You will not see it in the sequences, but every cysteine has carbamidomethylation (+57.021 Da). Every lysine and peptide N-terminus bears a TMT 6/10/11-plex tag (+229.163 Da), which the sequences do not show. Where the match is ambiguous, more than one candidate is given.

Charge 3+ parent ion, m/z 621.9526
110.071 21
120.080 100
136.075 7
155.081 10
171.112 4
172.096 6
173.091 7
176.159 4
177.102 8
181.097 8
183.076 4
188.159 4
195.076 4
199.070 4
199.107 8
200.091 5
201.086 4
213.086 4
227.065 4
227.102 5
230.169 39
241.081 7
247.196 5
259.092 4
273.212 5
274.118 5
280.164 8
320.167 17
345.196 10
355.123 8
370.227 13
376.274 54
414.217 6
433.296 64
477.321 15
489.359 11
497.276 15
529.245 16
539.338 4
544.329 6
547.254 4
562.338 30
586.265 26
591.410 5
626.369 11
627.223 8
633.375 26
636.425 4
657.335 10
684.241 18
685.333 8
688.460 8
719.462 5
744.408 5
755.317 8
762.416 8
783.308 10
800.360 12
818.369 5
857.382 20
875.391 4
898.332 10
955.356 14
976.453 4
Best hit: DS[Phospho]DGVDGFEAEGK
Assignment confidence: very strong
Modifications: phosphorylation on S2 | Elemental formula: C70[13C]8H121N16[15N]2O32P | Bond coverage: 11 of 12 | Organism: Homo sapiens | Neutral mass: 1862.836 Da | Residues whose order the peaks leave open: S2-D3
Ion assignments: imm. F (120.080) | internal EA-CO (173.091) | internal EA-H2O (183.076) | internal EA (201.086) | intact tag (230.169) | b1 (345.196) | y1 (376.274) | b2-H3PO4 (414.217) | y2 (433.296) | b3-H3PO4 (529.245) | y3-H2O (544.329) | y3 (562.338) | b4-H3PO4 (586.265) | b3 (627.223) | y4 (633.375) | b4 (684.241) | b5-H3PO4 (685.333) | y5-H2O (744.408) | a5 (755.317) | y5 (762.416) | b5 (783.308) | b6-H3PO4 (800.360) | b7-H3PO4 (857.382) | b6 (898.332) | b7 (955.356)

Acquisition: Sampled organism(s): Homo sapiens. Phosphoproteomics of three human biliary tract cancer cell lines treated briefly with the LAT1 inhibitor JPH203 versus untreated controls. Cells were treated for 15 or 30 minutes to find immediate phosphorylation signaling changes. Proteolytic enzyme: trypsin. MS used: Q Exactive.